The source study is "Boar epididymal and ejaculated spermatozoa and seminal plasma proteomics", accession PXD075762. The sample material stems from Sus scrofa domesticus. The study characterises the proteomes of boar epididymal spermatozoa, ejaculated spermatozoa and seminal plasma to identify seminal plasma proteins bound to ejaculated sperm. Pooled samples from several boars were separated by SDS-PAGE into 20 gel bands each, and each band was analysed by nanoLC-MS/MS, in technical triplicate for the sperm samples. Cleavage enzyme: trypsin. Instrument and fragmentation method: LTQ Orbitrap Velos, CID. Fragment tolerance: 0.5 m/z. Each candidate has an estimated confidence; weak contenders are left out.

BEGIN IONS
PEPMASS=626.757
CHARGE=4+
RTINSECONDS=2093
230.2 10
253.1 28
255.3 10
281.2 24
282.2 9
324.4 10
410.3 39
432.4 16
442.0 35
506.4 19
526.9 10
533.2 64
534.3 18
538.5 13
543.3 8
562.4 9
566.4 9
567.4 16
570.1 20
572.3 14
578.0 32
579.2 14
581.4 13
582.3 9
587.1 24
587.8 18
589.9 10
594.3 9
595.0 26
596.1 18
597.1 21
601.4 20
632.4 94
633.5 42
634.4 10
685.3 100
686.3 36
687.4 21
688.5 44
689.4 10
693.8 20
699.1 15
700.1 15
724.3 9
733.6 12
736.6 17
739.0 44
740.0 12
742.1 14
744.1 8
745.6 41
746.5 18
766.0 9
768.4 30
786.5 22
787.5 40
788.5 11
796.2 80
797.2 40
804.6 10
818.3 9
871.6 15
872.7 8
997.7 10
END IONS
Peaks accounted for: y3 +C(cam)PR = 432.4, y4 +T = 533.2, y5 +V = 632.4, y6 +I = 745.6, y7++ +H = 442.0, y8 +D = 997.7, y11++ +FAC(cam) = 688.5, y12++ +T = 739.0, y13++ +N = 796.2, b2 +C(pyrocam)H = 281.2, b3 +E = 410.3, b4 +C(cam) = 570.1, b5 +D = 685.3, b6 +T = 786.5, y2-NH3 = 255.3, b6-H2O = 768.4, y4 M+1 = 534.3, y5 M+1 = 633.5, b5 M+1 = 686.3, y6 M+1 = 746.5
Assignment: C(pyrocam)HEC(cam)DTKNTFAC(cam)DHIVTC(cam)PR
Estimated confidence: tentative, 40%
Could also be: anything else (tentative, 60%)
Neutral mass: 2502.999 Da